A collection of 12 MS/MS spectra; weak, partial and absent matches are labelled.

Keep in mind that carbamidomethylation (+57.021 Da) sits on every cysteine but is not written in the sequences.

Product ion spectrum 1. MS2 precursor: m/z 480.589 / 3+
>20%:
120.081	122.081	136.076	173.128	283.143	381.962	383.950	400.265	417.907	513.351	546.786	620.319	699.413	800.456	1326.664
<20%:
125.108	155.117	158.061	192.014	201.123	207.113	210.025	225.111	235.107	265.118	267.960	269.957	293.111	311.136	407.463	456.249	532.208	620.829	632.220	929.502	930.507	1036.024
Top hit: LSFYETGEIPRK
Match probability: 99%
Peak annotations: {"y3": 400.265, "y4": 513.351, "y6": 699.413, "y7": 800.456, "y8": 929.502, "y9(2+)": 546.786, "y10(2+)": 620.319, "y11": 1326.664, "b2": 201.123, "y8-18(2+)": 456.249, "a2": 173.128, "internal SF-28": 207.113, "internal SF": 235.107, "internal YE-28": 265.118, "internal FY-28": 283.143, "internal YE": 293.111, "internal FY": 311.136, "imm(F)": 120.081, "imm(Y)": 136.076}

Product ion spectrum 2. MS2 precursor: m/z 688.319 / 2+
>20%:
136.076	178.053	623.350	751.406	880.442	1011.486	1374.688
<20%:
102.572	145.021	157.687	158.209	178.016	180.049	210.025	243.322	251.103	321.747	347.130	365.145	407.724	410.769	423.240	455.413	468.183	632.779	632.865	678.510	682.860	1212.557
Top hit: YSNMEQSLFTR
Match probability: 99%
Peak annotations: {"y3": 423.240, "y5": 623.350, "y6": 751.406, "y7": 880.442, "y8": 1011.486, "y10": 1212.557, "b2": 251.103, "b3": 365.145, "b3-18": 347.130, "imm(Y)": 136.076}

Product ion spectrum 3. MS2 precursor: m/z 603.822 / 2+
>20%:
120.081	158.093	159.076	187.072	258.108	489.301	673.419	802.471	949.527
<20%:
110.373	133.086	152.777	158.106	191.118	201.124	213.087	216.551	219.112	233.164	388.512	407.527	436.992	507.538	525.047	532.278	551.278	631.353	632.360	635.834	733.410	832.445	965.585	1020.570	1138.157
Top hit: DAAFEALGTALK
Match probability: 90%
Peak annotations: {"y5": 489.301, "y7": 673.419, "y8": 802.471, "y9": 949.527, "y10": 1020.570, "b2": 187.072, "b3": 258.108, "a2": 159.076, "internal AF-28": 191.118, "internal AF": 219.112, "imm(F)": 120.081}

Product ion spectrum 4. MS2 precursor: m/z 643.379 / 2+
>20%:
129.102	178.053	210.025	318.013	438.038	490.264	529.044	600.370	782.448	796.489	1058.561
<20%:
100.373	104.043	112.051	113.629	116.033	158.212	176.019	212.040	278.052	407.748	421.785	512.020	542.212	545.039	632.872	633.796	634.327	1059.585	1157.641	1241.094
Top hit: KVFDPVPVGVTK
Match probability: 90%
Peak annotations: {"y6": 600.370, "y8": 796.489, "y11": 1157.641, "b4": 490.264, "y1-18": 129.102}

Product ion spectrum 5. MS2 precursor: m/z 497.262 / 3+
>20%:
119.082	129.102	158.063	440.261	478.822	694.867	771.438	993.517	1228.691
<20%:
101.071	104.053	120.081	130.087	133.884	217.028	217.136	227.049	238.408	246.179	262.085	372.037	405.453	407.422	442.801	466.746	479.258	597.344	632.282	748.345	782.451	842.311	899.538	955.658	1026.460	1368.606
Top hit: TCTDIKPEWLVK
Match probability: 90%
Peak annotations: {"y2": 246.179, "y6": 771.438, "y7": 899.538, "y10": 1228.691, "y11(2+)": 694.867, "b2": 262.085, "y1-18": 129.102, "y1-17": 130.087}

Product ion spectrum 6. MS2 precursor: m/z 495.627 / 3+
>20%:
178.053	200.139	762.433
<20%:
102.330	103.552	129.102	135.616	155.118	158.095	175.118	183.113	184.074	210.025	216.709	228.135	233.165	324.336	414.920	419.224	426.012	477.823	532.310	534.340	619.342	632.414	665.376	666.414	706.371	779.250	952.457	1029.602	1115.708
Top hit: VDLKPLLSSLSANK
Match probability: 90%
Peak annotations: {"y4": 419.224, "y5": 532.310, "y6": 619.342, "y7": 706.371, "y10": 1029.602, "b6": 666.414, "y1-18": 129.102}

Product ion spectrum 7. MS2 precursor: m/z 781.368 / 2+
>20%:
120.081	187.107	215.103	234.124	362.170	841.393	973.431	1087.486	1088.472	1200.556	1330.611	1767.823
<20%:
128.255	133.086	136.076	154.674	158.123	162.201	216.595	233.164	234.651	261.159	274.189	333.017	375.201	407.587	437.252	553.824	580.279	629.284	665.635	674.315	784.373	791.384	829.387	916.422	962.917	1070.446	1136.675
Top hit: DVFLNGSYNDYVR
Match probability: 99%
Peak annotations: {"y2": 274.189, "y3": 437.252, "y6": 829.387, "y7": 916.422, "y8": 973.431, "y9": 1087.486, "y10": 1200.556, "y11(2+)": 674.315, "b2": 215.103, "b3": 362.170, "y9-17": 1070.446, "y11-17": 1330.611, "b6-17": 629.284, "a2": 187.107, "internal FL-28": 233.164, "internal FL": 261.159, "internal FLN": 375.201, "imm(F)": 120.081, "imm(Y)": 136.076}

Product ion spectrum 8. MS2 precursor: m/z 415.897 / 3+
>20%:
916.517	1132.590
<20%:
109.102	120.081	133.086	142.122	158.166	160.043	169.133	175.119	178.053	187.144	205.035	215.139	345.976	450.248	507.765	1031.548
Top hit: LTDPFRPMLR
Match probability: 90%
Peak annotations: {"y1": 175.119, "y7": 916.517, "y8": 1031.548, "y9": 1132.590, "b2": 215.139, "y7-17(2+)": 450.248, "y8-17(2+)": 507.765, "a2": 187.144, "imm(F)": 120.081}

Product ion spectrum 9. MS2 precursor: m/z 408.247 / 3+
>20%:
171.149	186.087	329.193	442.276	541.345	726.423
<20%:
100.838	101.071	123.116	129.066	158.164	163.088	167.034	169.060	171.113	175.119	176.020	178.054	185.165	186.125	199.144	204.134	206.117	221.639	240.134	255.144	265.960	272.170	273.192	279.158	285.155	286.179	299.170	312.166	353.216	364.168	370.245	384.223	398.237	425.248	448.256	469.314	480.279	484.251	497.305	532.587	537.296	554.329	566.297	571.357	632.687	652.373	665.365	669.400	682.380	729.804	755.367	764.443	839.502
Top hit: LNPKTINPGLR
Match probability: 85%
Peak annotations: {"y1": 175.119, "y4": 442.276, "y4(2+)": 221.639, "y6": 669.400, "b5": 554.329, "y4-17": 425.248, "y6-17": 652.373, "b5-17": 537.296}

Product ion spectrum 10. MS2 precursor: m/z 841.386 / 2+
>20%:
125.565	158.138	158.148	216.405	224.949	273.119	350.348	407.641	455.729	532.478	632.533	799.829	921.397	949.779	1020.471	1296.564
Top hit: GTGGIFEVCWNAAGDK
Match probability: 90%
Peak annotations: {"y9": 1020.471, "y11": 1296.564, "b4": 273.119, "b9": 921.397}

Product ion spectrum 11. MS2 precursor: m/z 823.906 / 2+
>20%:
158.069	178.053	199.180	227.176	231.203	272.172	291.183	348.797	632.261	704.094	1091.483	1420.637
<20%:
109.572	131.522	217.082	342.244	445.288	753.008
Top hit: LLSELDQQSTEMPR
Match probability: 60%
Peak annotations: {"y2": 272.172, "y9": 1091.483, "y12": 1420.637, "b2": 227.176, "a2": 199.180, "internal SE": 217.082}

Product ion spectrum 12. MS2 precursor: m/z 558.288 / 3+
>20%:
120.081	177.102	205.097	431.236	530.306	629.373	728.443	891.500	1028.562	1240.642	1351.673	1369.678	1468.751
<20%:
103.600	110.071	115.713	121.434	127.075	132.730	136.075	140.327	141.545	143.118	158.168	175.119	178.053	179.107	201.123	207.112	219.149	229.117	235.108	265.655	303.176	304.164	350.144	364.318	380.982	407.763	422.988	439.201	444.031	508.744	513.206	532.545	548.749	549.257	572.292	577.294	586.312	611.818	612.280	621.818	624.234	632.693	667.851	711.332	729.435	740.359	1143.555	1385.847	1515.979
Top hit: GFVEPDHYVVVGAQR
Match probability: 99%
Peak annotations: {"y1": 175.119, "y2": 303.176, "y4": 431.236, "y5": 530.306, "y5(2+)": 265.655, "y6": 629.373, "y7": 728.443, "y8": 891.500, "y9": 1028.562, "y10(2+)": 572.292, "y11": 1240.642, "y12": 1369.678, "y13": 1468.751, "b2": 205.097, "b3": 304.164, "b10": 1143.555, "b11(2+)": 621.818, "y11-18(2+)": 611.818, "y12-18": 1351.673, "a2": 177.102, "internal VE-28": 201.123, "internal VE": 229.117, "internal PDH": 350.144, "internal PDHY": 513.206, "internal PDHYV": 612.280, "imm(H)": 110.071, "imm(F)": 120.081, "imm(Y)": 136.075}

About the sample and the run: Biological source: Homo sapiens. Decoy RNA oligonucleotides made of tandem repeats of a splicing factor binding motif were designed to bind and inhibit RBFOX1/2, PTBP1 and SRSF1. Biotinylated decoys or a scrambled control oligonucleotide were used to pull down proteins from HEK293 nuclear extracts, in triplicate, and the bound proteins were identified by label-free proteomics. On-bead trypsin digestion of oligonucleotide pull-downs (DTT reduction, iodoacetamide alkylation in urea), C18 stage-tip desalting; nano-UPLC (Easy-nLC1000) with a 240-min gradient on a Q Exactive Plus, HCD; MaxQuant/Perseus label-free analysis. Enzyme used for proteolysis: trypsin. The peak lists were processed by MaxQuant, which moves fragments of known charge to their 1+ m/z.